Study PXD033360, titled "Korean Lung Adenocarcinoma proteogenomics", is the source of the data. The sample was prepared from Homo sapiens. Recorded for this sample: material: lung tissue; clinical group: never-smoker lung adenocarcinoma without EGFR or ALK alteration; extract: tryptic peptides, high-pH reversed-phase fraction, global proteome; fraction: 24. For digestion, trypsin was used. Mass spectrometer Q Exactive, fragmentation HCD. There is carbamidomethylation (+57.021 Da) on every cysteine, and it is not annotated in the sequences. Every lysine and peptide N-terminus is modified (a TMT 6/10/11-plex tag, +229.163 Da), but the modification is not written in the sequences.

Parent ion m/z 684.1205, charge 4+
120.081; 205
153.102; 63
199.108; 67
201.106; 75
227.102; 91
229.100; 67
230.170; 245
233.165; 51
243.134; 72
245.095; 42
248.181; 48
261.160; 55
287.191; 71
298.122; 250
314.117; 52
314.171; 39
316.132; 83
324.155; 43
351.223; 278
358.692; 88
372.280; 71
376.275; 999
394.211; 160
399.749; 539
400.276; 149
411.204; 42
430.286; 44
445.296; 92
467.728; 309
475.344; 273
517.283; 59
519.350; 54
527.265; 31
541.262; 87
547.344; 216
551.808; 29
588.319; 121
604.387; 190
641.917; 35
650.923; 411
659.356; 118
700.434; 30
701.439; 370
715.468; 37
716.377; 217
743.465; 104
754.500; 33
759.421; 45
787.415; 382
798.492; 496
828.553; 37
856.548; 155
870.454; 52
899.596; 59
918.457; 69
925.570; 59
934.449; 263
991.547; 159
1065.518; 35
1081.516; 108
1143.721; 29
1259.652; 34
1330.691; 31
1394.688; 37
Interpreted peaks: 376.275 [y1]; 399.749 [y5^2]; 798.492 [y5]; 787.415 [b7]; 701.439 [y4]; 351.223 [y4^2]; 475.344 [y2]; 934.449 [b8]; 298.122 [int PMS-H2O]; 230.170 [intact tag]; 716.377 [b6]; 120.081 [immonium F]; 604.387 [y3]; 588.319 [b4]; 659.356 [b5]; 1081.516 [b9]; 227.102 [int PE]; 316.132 [int PMS]; 201.106 [int PM-CO]; 243.134 [int LE]; 287.191 [b1]; 199.108 [int PE-CO]; 229.100 [int PM]; 517.283 [b3]; 261.160 [int FL]; 870.454 [b8-CH4SO]; 233.165 [int FL-CO]; 759.421 [a7]; 324.155 [int PPE]; 314.171 [int LEA]; 1394.688 [b12]; 1259.652 [b11-CH4SO]; 1330.691 [b12-CH4SO]
Peptide matches:
1. GTEAAGAM(+15.99)FLEAIPMSIPPEVK	0.99
PTMs: oxidation on M8
Share of listed intensity explained: 68%
Bonds covered: 14 of 21
Protein match: Alpha-1-antitrypsin (SERPINA1, P01009)
Taxon: Homo sapiens
Residues whose order the peaks leave open: T2-E3, L10-A12, I13-I17